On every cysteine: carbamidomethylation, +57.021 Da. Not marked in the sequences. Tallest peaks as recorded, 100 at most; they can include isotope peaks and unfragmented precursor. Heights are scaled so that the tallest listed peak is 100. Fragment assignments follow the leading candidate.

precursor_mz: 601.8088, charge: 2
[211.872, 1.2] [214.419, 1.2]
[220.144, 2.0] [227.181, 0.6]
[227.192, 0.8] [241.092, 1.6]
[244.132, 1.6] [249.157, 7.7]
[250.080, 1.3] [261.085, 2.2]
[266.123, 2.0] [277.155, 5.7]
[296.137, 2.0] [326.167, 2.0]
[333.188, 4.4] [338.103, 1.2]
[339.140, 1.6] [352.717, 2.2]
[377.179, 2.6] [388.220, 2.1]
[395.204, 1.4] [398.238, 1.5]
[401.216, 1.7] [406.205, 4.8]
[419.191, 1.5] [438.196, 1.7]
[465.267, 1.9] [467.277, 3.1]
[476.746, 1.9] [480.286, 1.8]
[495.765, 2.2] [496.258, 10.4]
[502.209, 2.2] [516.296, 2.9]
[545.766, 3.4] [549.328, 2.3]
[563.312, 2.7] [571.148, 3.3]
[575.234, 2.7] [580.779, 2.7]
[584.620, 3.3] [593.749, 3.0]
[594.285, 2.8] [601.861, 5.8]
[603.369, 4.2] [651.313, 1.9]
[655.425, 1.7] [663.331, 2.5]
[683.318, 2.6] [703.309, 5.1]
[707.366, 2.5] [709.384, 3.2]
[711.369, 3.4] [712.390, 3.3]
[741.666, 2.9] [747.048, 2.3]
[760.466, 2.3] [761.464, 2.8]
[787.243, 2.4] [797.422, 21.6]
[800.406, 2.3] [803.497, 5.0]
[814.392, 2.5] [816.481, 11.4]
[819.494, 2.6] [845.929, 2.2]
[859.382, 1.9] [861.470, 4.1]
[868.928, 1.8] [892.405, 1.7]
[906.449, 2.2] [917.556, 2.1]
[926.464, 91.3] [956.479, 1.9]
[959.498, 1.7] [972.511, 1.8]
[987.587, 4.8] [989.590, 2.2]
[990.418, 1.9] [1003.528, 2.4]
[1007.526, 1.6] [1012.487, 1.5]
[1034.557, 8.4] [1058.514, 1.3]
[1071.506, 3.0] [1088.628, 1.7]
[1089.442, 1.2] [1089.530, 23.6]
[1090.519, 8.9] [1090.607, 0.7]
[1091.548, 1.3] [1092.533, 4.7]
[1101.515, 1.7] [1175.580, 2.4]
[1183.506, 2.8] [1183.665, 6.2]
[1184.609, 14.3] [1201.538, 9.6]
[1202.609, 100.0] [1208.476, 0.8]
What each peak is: a2 at 249.157 | b2 at 277.155 | b3 at 406.205 | y3 at 496.258 | internal SK(hib)YW at 651.313 | b5 at 707.366 | y5 at 797.422 | y6 at 926.464 | y7-H2O at 1071.506 | y7 at 1089.530 | parent at 1202.609
Proposed sequence: IYESK(hib)YWK (90%)
Modified residues: hydroxyisobutyrylation on K5 | Explained intensity: 52% | Bond coverage: 4 of 7 | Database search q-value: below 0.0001 | Source protein: Pre-mRNA-splicing factor 38A (Prpf38a, Q4FK66) | Position in protein: 29-36

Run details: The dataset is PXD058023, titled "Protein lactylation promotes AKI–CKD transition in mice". The sample analysed here came from Mus musculus. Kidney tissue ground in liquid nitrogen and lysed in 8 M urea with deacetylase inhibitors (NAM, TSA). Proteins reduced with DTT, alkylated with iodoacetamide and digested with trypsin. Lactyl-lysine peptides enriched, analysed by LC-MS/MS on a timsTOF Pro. Conditions of this sample: material: kidney. Digest: trypsin. MS used: timsTOF Pro. Charge deconvolution was applied to those fragments whose charge was readable.